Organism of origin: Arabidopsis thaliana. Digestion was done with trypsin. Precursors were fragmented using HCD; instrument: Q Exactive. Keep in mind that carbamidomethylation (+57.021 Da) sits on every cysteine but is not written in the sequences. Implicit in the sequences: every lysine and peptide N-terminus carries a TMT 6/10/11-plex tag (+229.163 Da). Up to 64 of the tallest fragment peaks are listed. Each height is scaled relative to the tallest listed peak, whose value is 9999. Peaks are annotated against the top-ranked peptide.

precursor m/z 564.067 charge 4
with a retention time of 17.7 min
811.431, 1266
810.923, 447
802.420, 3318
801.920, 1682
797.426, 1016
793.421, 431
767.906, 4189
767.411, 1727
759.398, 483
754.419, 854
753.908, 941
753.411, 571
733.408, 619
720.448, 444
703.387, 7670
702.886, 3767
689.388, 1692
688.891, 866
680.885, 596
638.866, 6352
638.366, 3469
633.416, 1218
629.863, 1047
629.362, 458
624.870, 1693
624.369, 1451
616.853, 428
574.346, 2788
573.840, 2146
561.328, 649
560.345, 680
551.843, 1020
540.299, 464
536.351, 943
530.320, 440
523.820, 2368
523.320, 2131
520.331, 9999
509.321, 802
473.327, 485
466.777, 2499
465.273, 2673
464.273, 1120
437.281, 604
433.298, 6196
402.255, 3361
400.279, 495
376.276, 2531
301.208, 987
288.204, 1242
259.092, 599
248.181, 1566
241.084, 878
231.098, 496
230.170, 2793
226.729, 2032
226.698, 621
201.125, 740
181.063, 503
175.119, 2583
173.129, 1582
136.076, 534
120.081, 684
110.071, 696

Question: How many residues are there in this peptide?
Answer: Peptide length = 14 residues.

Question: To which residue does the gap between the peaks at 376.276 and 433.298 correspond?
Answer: The gap equals 57.022 and corresponds to glycine (G), which has a residue mass of 57.021.

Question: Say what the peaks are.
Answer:
376.276 y1
433.298 y2
520.331 y3
633.416 y4
720.448 y5
402.255 b3²⁺
466.777 b4²⁺
523.320 b5²⁺
573.840 b6²⁺
638.366 b7²⁺
702.886 b8²⁺
767.411 b9²⁺
810.923 b10²⁺
629.362 b7-H2O²⁺
801.920 b10-H2O²⁺
173.129 internal-SL-CO
201.125 internal-SL
231.098 internal-TE
241.084 internal-EE-H2O
259.092 internal-EE
230.170 whole tag
523.820 b5²⁺ 13C
574.346 b6²⁺ 13C

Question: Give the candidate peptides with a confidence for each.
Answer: TKDELTEEESLSGK 0.90

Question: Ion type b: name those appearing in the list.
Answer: b3, b4, b5, b6, b7, b8, b9 and b10.

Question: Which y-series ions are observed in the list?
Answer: y1, y2, y3, y4 and y5.

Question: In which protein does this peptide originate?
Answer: Probable aquaporin PIP2-6 (PIP2-6, Q9ZV07), residues 2 to 15 (other genes whose proteins hold it: 2).

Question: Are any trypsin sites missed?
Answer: The number of missed sites is 1: after K2.